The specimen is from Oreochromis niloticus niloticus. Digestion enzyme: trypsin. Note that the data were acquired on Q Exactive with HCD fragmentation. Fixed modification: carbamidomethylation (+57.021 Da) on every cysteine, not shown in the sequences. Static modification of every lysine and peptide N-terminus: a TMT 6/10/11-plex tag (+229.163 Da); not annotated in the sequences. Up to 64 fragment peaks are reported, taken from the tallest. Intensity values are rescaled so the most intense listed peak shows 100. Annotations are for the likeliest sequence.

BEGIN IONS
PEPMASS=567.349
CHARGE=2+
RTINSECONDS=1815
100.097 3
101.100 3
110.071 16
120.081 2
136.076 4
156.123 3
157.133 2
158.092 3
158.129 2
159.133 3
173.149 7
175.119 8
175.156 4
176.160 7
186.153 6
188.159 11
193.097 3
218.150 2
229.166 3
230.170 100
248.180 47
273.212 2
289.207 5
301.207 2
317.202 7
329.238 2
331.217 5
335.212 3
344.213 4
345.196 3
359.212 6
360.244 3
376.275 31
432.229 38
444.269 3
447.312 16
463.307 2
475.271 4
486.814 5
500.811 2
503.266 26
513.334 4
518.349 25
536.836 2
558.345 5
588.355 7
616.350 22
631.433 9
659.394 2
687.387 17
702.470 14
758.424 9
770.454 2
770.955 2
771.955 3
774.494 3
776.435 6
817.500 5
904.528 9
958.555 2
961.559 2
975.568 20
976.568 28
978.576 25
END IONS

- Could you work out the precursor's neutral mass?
  Computed: 1132.683 Da. Method: (m/z − 1.00728) × 2.

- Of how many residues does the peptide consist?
  7 residues in total.

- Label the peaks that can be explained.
  376.275 is y1 +K | 447.312 is y2 +A | 518.349 is y3 +A | 631.433 is y4 +I | 702.470 is y5 +A | 817.500 is y6 +D | 317.202 is b1 +S | 432.229 is b2 +D | 503.266 is b3 +A | 616.350 is b4 +I | 687.387 is b5 +A | 758.424 is b6 +A | 289.207 is a1 | 475.271 is a3 | 588.355 is a4 | 659.394 is a5 | 558.345 is parent-H2O++ | 230.170 is tag ion

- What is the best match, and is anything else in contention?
  SDAIAAK
Match confidence: 99%

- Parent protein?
  ATP synthase subunit d, mitochondrial (ATP5PD, I3J116), residues 35 to 41.

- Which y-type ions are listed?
  y1, y2, y3, y4, y5 and y6.

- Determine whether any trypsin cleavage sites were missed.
  Count: 0.